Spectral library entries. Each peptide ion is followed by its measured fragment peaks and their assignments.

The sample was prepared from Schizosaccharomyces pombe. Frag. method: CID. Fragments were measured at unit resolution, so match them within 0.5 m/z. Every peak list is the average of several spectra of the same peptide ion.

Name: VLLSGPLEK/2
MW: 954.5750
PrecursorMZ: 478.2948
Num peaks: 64
157.1 2
185.2 15 a2
213.1 22 b2
276.1 6 y2
281.2 4
294.1 14
313.2 8
326.4 5
347.4 2
357.3 2
363.8 3
365.0 4
366.5 3
372.3 6
390.4 3
392.1 4
395.3 3 b4-H2O
398.9 5
399.5 3
403.8 2
407.3 4
413.3 6 b4
414.5 2
420.1 2
428.8 2
432.3 3
433.8 2
438.3 2
439.8 10
442.1 4
443.0 11
446.0 3
447.5 5
448.8 3
451.4 4
505.6 2
512.8 2
520.4 2
531.2 2
543.3 19 y5
544.5 5
553.2 3
555.8 3
564.8 3
566.6 2
570.2 3
571.3 3
574.1 2
579.3 2
581.5 3
587.5 2
588.1 2
597.0 4
602.4 3
609.3 2
630.4 41 y6
631.4 8 y6 iso1
643.8 2
725.5 6 y7-H2O
726.4 3
743.4 100 y7
744.5 27 y7 iso1
809.5 3 b8
856.5 3 y8
Confidence: 0.99

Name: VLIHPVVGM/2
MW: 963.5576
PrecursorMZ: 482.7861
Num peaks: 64
150.1 7 y1
159.2 3
161.0 2
185.1 5 a2
207.1 32 y2
213.0 10 b2
235.2 10
261.2 3
306.2 11 y3
369.4 2
390.5 3
394.3 3
408.2 6
416.3 6
417.5 2
433.2 3
435.7 7
438.0 4
439.4 3
440.1 3
444.9 3
447.2 5
452.1 5
454.3 5
455.4 3
459.7 4
461.1 4
463.2 17 b4
464.3 18
465.3 12
466.3 4
467.7 8
468.6 3
470.8 3
473.0 11
473.6 14 p-H2O++
474.3 5
502.2 14 y5
503.2 3 y5 iso1
534.5 3
535.2 3
570.7 7
593.2 2
600.5 5
606.3 24
606.9 19
609.8 4
616.7 4
621.5 5
637.4 4
639.3 7 y6
659.3 40 b6
660.2 9 b6 iso1
666.4 3
687.2 6
688.4 4
736.4 3
752.3 40 y7
753.3 11 y7 iso1
758.3 100 b7
759.5 26
815.3 30 b8
816.4 11 b8 iso1
833.4 3
Confidence: 0.99

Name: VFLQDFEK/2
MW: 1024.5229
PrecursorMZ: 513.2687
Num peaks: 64
219.0 22 a2
247.0 24 b2
263.2 3
378.5 8
381.6 4
390.3 7
413.8 3
423.1 6 y3
441.0 4
441.6 7
447.3 4
452.6 4
459.5 9
463.9 7
464.7 4
466.8 3
469.8 3
470.7 3
472.4 5
477.3 11
478.2 4
480.9 4
481.8 9
482.5 3
484.3 11
485.4 6
486.6 10
488.9 3
538.4 8
539.4 4
553.8 4
564.3 5
573.8 3
575.9 4
580.4 6
583.0 3
601.2 3
605.8 4
609.4 5
615.9 6
625.3 3
626.4 5
631.8 3
638.2 7
639.0 5
647.0 4
648.2 3
649.0 4
650.0 4
654.9 3
662.8 3
666.4 26 y5
667.5 7 y5 iso1
674.8 3
676.4 25
683.5 3
686.0 4
687.1 4
696.1 5
763.6 4
779.4 100 y6
780.4 20 y6 iso1
789.0 4
926.4 10 y7
Confidence: 0.99

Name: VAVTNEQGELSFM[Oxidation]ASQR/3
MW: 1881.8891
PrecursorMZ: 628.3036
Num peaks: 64
378.4 15 y6++
390.2 34 y3
421.7 20 y7++
461.3 46 y4
463.6 16
478.5 20 y8++
520.6 16
521.4 16 b10++
555.9 13 b11-H2O++
562.2 14
565.0 26 b11++
565.8 24
571.2 18 y10++
575.4 27
580.0 13
584.1 15
587.3 15
591.5 16
592.9 49
594.1 18
596.1 16
597.1 22
597.8 13
598.7 14
601.1 24
601.5 55
602.0 77
605.6 15
606.1 41
607.1 44
608.3 51 y5
610.1 42
610.6 32
611.4 18
612.5 18
613.3 17
614.2 16
616.2 67
616.6 98
617.8 15
618.8 100
619.6 57
703.2 15
712.0 46 b13++
738.4 14 y6-NH3 or b14-H2O++
742.3 16 b7
747.3 38 b14++
748.0 28
755.3 38 y6
756.7 19 y13++
769.3 33
770.4 19
791.0 22 b15++
798.6 26
807.6 25 y14++
812.5 14
842.3 42 y7
846.0 17 b16-H2O++
848.1 35
854.5 13
857.0 30 y15++
928.5 38 b9
1041.4 32 b10
1110.6 14
Confidence: 0.99